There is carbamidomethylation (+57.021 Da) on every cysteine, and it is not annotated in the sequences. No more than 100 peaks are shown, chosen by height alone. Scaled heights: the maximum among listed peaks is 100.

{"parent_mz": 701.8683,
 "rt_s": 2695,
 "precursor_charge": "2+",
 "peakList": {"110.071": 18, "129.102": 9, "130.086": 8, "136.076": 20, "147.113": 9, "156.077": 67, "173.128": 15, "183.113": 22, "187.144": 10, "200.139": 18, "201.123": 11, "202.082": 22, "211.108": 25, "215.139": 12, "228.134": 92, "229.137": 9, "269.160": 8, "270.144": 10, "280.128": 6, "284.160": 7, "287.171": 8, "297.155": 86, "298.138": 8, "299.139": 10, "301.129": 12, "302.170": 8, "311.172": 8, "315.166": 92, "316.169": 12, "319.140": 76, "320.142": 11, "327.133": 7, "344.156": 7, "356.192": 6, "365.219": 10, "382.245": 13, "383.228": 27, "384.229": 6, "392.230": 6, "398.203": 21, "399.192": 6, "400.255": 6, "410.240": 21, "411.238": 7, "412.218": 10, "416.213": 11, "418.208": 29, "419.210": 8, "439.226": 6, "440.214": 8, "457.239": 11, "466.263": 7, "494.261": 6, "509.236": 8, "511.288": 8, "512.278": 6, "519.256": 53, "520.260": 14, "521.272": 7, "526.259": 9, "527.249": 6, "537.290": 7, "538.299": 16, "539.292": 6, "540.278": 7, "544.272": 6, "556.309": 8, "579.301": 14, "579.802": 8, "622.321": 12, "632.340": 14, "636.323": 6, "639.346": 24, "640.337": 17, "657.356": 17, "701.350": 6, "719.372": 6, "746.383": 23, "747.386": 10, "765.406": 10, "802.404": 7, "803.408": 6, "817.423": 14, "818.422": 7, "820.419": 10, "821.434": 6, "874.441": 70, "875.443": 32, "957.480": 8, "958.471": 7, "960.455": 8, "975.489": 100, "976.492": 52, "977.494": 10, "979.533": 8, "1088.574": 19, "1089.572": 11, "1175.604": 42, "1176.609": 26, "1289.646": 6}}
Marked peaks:
  110.071 imm. H
  136.076 imm. Y
  156.077 y(1)
  173.128 SL-28 internal
  183.113 SL-18 internal
  187.144 LT-28 internal
  200.139 a(2)
  201.123 SL internal
  202.082 NS internal
  211.108 b(2)-17
  215.139 LT internal
  228.134 b(2)
  229.137 b(2) isotope
  284.160 SLT-18 internal
  287.171 a(3)
  297.155 b(3)-18
  298.138 b(3)-17
  301.129 y(2)-18
  302.170 SLT internal
  315.166 b(3)
  316.169 b(3) isotope
  319.140 y(2)
  320.142 y(2) isotope
  344.156 TGAN internal
  356.192 GANI internal
  410.240 b(4)-18
  416.213 NSLT internal
  418.208 y(3)
  419.210 y(3) isotope
  511.288 b(5)-18
  519.256 y(4)
  520.260 y(4) isotope
  579.301 y(11)-18^2
  579.802 y(11)-18^2 isotope
  632.340 y(5)
  636.323 y(12)-18^2
  639.346 b(7)-18
  657.356 b(7)
  746.383 y(6)
  747.386 y(6) isotope
  817.423 y(7)
  818.422 y(7) isotope
  874.441 y(8)
  875.443 y(8) isotope
  957.480 y(9)-18
  975.489 y(9)
  976.492 y(9) isotope
  977.494 y(9) 2nd isotope
  1088.574 y(10)
  1089.572 y(10) isotope
  1175.604 y(11)
  1176.609 y(11) isotope
  1289.646 y(12)
Assignment: INSLTGANITVYH, 0.99
Elemental formula: C62H99N17O20; Intensity explained: 76%; Bonds covered: 12 of 12; Measured neutral mass: 1401.722 Da

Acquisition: Taxonomy: Homo sapiens. Note that fragmentation was by HCD.